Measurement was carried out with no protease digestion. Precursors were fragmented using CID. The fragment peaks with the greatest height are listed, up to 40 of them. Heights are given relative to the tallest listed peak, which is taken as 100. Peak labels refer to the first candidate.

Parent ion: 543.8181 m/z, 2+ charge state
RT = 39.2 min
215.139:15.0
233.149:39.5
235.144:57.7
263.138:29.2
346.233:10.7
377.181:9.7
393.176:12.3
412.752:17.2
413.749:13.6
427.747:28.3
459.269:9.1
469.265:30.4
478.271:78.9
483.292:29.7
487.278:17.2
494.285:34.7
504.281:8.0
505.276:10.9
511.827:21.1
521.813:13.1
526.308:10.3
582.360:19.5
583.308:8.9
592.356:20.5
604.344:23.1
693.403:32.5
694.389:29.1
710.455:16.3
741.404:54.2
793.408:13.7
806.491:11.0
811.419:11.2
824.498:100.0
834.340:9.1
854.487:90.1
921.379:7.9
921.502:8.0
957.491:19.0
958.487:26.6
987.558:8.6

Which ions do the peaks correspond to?
233.149,y2
346.233,y3
483.292,y4
582.360,y5
710.455,y6
824.498,y7
412.752,y7^2
987.558,y8
494.285,y8^2
263.138,b2
377.181,b3
505.276,b4
604.344,b5
741.404,b6
854.487,b7
427.747,b7^2
478.271,b8^2
215.139,y2-18
806.491,y7-18
469.265,b8-18^2
235.144,a2

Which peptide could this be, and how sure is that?
VYNKVHITL
ID confidence: very strong, 99%